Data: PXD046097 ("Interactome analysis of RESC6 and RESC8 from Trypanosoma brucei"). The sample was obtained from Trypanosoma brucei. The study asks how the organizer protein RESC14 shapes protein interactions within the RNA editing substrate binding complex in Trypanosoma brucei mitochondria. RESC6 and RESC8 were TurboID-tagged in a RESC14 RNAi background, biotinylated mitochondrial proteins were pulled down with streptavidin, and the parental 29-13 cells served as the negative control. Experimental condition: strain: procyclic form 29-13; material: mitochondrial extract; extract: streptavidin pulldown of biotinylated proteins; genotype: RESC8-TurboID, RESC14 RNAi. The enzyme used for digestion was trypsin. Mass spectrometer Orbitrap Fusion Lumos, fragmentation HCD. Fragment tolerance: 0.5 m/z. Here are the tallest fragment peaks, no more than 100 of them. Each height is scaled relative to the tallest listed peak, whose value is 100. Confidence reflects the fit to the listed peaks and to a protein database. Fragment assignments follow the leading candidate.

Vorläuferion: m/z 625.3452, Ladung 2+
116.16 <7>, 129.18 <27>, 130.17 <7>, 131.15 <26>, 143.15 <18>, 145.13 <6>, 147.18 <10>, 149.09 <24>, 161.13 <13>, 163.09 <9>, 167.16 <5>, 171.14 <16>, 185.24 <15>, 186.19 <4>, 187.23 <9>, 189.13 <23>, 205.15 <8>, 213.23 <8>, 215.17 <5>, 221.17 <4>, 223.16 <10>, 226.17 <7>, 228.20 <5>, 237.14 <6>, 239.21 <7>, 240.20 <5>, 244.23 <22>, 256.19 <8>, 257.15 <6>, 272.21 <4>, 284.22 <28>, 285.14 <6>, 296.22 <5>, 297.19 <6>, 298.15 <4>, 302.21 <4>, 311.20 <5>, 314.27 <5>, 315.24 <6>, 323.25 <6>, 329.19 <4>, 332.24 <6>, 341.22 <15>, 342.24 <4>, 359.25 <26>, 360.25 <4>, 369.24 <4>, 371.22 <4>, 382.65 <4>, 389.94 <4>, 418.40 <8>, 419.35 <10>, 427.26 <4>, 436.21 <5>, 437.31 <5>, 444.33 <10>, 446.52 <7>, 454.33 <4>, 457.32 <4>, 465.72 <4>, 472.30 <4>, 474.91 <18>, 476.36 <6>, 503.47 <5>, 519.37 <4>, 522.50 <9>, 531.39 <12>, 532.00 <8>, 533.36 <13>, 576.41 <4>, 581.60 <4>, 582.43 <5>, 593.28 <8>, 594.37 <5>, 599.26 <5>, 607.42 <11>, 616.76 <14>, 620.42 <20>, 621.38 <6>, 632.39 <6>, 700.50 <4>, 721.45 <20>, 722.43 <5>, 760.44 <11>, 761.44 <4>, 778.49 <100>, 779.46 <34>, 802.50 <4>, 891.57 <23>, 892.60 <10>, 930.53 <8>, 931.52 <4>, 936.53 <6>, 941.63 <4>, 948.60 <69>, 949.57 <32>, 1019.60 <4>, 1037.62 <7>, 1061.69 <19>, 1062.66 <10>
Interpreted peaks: 147.18 (y1 +K); 332.24 (y3 +GK); 419.35 (y4 +S); 476.36 (y5 +G); 533.36 (y6 +G); 620.42 (y7 +S); 721.45 (y8 +T); 778.49 (y9 +G); 891.57 (y10 +L); 948.60 (y11 +G); 474.91 (y11^2+); 1061.69 (y12 +L); 531.39 (y12^2+); 189.13 (b2 +ST); 302.21 (b3 +L); 359.25 (b4 +G); 472.30 (b5 +L); 129.18 (y1-H2O); 314.27 (y3-H2O); 315.24 (y3-NH3); 760.44 (y9-H2O); 930.53 (y11-H2O); 522.50 (y12-H2O^2+); 171.14 (b2-H2O); 284.22 (b3-H2O); 341.22 (b4-H2O); 454.33 (b5-H2O); 161.13 (a2); 444.33 (a5); 360.25 (b4 13C); 621.38 (y7 13C); 722.43 (y8 13C); 779.46 (y9 13C); 892.60 (y10 13C); 949.57 (y11 13C); 1062.66 (y12 13C)
Top hit: STLGLGTSGGSGKK (secure)
Mods: none
Calculated monoisotopic mass: 1248.6674 Da
Bond coverage: 11 of 13
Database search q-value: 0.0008
Protein's organism: Trypanosoma brucei
Neutral mass: 1248.676 Da
Stretches of unproven order: S1-T2, G12-K13